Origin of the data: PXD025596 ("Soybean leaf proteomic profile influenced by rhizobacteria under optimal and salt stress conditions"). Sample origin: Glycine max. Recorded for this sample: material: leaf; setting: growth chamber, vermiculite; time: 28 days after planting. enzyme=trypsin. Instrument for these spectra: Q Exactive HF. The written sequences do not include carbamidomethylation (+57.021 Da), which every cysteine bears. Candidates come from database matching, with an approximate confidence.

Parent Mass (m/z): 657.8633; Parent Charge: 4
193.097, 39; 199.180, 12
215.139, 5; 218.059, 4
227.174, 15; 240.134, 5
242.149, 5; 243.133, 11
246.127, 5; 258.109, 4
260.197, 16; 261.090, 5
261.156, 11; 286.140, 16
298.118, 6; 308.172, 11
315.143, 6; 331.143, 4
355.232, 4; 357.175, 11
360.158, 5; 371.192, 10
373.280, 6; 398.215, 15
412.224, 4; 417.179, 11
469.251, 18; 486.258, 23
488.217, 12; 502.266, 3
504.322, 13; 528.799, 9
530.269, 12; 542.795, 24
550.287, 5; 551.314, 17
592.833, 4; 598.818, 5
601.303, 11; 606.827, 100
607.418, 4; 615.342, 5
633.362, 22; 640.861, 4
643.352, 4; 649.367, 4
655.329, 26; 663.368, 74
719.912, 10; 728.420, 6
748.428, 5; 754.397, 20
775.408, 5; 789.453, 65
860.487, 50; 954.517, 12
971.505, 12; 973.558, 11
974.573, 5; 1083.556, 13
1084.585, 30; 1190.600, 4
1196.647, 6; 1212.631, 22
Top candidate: IGHLGHLNELQLLGCLAGVEMILK (secure)
Modified residues: only the fixed ones | Bond coverage: 15 of 23 | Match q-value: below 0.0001 | Measured neutral mass: 2627.424 Da
What each peak is: internal-LL-CO = 199.180, internal-EL-CO = 215.139, internal-GC = 218.059, internal-LL = 227.174, internal-LQ = 242.149, internal-EL = 243.133, y2 = 260.197, internal-EM = 261.090, internal-GVE = 286.140, b3 = 308.172, internal-LGC = 331.143, internal-LQL = 355.232, internal-LNE = 357.175, internal-VEM = 360.158, internal-ELQ = 371.192, y3 = 373.280, internal-GVEM = 417.179, b9++ = 486.258, y4 = 504.322, b10++ = 542.795, b11++ = 606.827, b6 = 615.342, y5 = 633.362, y12-H2O++ = 643.352, b12++ = 663.368, b13++ = 719.912, b7 = 728.420, b14++ = 748.428, y7 = 789.453, y8 = 860.487, b9 = 971.505, b10 = 1084.585, b11 = 1212.631
Further peaks fit a co-eluting peptide: GYWQELIESIVWAHNK (3+), giving y2 = 261.156, y3 = 398.215, y4 = 469.251, y5 = 655.329, y6 = 754.397, y8 = 954.517, y9 = 1083.556, y10 = 1196.647